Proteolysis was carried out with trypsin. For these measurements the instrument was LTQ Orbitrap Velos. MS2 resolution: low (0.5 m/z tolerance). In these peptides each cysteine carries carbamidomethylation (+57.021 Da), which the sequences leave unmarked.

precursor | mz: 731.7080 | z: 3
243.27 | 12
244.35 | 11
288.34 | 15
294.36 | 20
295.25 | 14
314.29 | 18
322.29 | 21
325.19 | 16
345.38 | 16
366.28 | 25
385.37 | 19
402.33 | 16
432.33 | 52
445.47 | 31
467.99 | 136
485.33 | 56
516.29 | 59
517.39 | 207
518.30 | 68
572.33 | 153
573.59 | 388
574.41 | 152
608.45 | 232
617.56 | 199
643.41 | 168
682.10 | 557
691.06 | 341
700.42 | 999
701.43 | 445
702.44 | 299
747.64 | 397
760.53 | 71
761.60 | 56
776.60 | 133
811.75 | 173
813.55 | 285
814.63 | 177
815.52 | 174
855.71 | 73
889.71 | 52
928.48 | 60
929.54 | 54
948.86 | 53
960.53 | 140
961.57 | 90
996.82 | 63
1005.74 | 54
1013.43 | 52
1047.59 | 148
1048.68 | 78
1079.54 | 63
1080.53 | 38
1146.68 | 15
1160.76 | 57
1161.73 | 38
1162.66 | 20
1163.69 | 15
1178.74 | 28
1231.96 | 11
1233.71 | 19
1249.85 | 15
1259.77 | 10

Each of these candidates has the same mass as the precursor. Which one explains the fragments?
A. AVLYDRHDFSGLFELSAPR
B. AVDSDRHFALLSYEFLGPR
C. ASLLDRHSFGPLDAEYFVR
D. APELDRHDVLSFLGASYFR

(D)

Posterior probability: 99%
Labelled peaks: 322.29 [y2]; 467.99 [b8++]; 485.33 [y3]; 517.39 [b9++]; 572.33 [y4]; 573.59 [b10++]; 608.45 [b11-H2O++]; 617.56 [b11++]; 643.41 [y5]; 682.10 [b12-H2O++]; 691.06 [b12++]; 700.42 [y6]; 701.43 [y6 isotope]; 747.64 [b13++]; 811.75 [b15++]; 813.55 [y7]; 814.63 [y7 isotope]; 960.53 [y8]; 961.57 [y8 isotope]; 1047.59 [y9]; 1048.68 [y9 isotope]; 1146.68 [b10]; 1160.76 [y10]; 1161.73 [y10 isotope]; 1233.71 [b11]; 1259.77 [y11]